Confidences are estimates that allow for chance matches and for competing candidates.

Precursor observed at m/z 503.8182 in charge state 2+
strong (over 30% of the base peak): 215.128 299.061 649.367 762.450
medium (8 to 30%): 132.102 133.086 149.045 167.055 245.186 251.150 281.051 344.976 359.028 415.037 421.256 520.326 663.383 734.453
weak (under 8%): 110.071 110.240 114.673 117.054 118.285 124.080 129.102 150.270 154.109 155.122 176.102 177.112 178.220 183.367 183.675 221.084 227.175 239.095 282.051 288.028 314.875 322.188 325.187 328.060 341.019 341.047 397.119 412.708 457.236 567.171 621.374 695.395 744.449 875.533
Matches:
* HLAVVELLL - 99%
PTMs: none
Elemental formula: C48H83N11O12
Error: -0.4 ppm
Cleavages seen: 7 of 8
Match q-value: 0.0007
Fragment matches: 132.102 y1+, 245.186 y2+, 251.150 b2+, 322.188 b3+, 421.256 b4+, 520.326 b5+, 649.367 b6+, 325.187 b6++, 762.450 b7+, 875.533 b8+, 227.175 y2-H2O+, 621.374 a6+, 734.453 a7+, 110.071 imm H

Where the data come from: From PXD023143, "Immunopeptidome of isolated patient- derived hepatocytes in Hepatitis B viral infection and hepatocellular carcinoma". Organism of origin: Homo sapiens. Recorded for this sample: extract: HLA-I bound peptides (immunoprecipitation). Peptides analyzed as is, no protease digest. Data were collected with HCD fragmentation on Orbitrap Fusion Lumos.